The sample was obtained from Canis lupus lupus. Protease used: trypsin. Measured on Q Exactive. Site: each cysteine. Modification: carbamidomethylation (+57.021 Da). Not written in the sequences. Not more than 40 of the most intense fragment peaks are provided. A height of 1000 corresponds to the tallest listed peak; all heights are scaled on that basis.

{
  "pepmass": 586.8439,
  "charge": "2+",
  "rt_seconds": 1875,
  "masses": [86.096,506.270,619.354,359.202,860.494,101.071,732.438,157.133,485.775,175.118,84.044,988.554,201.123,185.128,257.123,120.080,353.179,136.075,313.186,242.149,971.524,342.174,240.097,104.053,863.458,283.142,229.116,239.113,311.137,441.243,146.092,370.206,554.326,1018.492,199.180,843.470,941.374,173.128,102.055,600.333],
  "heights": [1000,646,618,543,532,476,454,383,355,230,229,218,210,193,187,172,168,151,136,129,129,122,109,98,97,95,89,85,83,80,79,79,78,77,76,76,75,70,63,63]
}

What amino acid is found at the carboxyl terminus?
Residue: arginine (R).

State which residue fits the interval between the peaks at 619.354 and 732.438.
The match is leucine or isoleucine (L/I): gap 113.084, residue mass 113.084.

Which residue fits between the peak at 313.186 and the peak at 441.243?
The spacing of 128.057 matches glutamine (Q), whose residue mass is 128.059.

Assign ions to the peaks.
175.118 = y1 +R, 359.202 = y3 +PS, 506.270 = y4 +F, 619.354 = y5 +L, 732.438 = y6 +L, 860.494 = y7 +Q, 988.554 = y8 +Q, 185.128 = b2 +AL, 313.186 = b3 +Q, 441.243 = b4 +Q, 554.326 = b5 +L, 342.174 = y3-NH3, 843.470 = y7-NH3, 971.524 = y8-NH3, 485.775 = y8-H2O²⁺, 157.133 = a2, 242.149 = LQ internal, 257.123 = QQ internal, 370.206 = LQQ internal, 84.044 = immonium Q-NH3, 86.096 = immonium L/I, 101.071 = immonium Q, 120.080 = immonium F

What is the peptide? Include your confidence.
ALQQLLFPSR
How sure: high, 99%
Also possible: none found